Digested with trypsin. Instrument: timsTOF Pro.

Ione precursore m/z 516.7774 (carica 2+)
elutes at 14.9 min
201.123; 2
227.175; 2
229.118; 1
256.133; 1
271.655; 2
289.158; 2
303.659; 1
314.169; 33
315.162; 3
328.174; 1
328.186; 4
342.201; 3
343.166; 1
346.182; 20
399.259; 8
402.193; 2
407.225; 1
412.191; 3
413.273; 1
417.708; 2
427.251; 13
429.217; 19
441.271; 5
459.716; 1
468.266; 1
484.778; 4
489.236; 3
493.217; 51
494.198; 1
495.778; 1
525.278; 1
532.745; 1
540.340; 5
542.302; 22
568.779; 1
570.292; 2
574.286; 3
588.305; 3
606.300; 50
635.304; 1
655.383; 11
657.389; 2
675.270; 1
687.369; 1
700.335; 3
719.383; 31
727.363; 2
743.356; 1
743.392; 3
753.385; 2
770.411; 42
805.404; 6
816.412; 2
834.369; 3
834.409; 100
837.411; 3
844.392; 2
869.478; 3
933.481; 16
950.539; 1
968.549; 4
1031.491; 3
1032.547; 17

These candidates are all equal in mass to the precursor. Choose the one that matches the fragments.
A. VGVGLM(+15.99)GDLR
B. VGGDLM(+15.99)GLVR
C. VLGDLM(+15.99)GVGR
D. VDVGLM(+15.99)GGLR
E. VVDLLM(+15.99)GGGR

Option: E; peptide: VVDLLM(+15.99)GGGR. The number of matched b and y ions is 1 for A, 1 for B, 1 for C, 3 for D and 13 for E.

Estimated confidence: 0.99
Peak labels:
201.123 internal DL-CO
227.175 internal LL
229.118 internal DL
271.655 y6-CH4SO++
289.158 y3
303.659 y6++
314.169 b3
328.174 y4-H2O
328.186 internal VDL
342.201 internal DLL
346.182 y4
399.259 a4
417.708 y8++
427.251 b4
429.217 y5-CH4SO
441.271 internal VDLL
484.778 p-CH4SO++
489.236 internal DLLM(+15.99)
493.217 y5
540.340 b5
542.302 y6-CH4SO
606.300 y6
655.383 y7-CH4SO
687.369 b6
719.383 y7
770.411 y8-CH4SO
834.409 y8
869.478 y9-CH4SO
933.481 y9
1032.547 p